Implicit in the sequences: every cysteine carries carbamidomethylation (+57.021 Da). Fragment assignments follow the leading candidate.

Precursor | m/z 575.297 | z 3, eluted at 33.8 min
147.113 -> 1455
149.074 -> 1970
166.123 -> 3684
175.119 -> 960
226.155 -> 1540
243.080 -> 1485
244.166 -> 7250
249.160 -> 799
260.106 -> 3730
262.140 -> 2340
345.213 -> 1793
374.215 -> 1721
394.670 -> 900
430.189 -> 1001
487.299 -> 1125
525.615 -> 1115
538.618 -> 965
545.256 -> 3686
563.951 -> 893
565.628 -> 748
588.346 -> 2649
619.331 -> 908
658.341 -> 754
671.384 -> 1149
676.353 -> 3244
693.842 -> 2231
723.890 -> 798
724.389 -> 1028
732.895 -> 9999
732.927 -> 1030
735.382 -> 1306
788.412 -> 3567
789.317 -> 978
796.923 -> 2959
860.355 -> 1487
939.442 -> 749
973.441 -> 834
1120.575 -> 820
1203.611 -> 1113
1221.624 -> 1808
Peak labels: 732.895: y12 2+, 244.166: y2, 260.106: b2, 788.412: y13-NH3 2+, 676.353: y11 2+, 796.923: y13 2+, 345.213: y3, 226.155: y2-H2O, 243.080: b2-NH3, 147.113: y1, 724.389: y12-H2O 2+ iso1, 619.331: y10 2+, 723.890: y12-H2O 2+
First choice: MQLNEELRHEVTPK [firm, 99%]
PTMs: none
Formula: C73H122N22O24S
Monoisotopic mass: 1722.8723 Da
Explained intensity: 51%
Bond coverage: 7 of 13
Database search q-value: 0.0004
Protein match: ATP-dependent protease ATPase subunit HslU (hslU, P0A6H6)
Residues: 38-51

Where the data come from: The sample analysed here came from Escherichia coli. The study develops and validates false-discovery-rate estimation for protein-protein interactions identified by crosslinking mass spectrometry in E. coli. In this dataset, complexes affinity-purified from E. coli K12 strains with endogenously SPA-tagged RpoB, NusG or YacL were crosslinked with the photoactivatable crosslinker sulfo-SDA. Crosslinked peptides were separated by size exclusion and acquired per fraction in duplicate injections to map the binding site of YacL on RNA polymerase. Conditions of this sample: run type: fraction series; strain: K12; material: affinity pull-down eluate from cell lysate; genotype: SPA-tagged nusG; treatment: anti-FLAG pull-down, bait NusG; extract: sulfo-SDA crosslinked tryptic peptides, peptide size exclusion fraction; fraction: SEC fraction 10. The proteins were cleaved with trypsin. Instrument of acquisition: Orbitrap Fusion Lumos.